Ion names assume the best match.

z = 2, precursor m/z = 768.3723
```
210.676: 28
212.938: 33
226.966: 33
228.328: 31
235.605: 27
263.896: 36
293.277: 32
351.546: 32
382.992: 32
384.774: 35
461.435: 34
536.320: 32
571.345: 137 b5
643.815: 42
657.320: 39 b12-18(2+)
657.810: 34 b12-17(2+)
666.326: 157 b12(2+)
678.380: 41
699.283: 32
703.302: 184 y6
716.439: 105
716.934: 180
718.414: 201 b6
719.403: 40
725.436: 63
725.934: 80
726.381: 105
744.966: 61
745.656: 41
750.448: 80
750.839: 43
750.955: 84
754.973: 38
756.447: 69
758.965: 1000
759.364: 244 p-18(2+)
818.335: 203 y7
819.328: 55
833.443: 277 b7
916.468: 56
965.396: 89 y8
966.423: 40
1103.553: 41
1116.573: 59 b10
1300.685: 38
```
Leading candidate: KTIEVFDPDANTW
Assignment confidence: fairly confident, 90%
Chemical formula: C70H102N16O23; Calculated monoisotopic mass: 1534.7304 Da; Mass error: -0.2 ppm; Explained intensity: 37%; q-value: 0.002; Taxon: Homo sapiens

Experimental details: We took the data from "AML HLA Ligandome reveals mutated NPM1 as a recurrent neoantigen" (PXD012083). The sample comes from Homo sapiens. Recorded for this sample: material: peripheral blood mononuclear cells; clinical group: acute myeloid leukemia; extract: HLA-bound peptides (immunoprecipitation). Note that the peptides were measured with no protease digestion. Fragmentation by CID.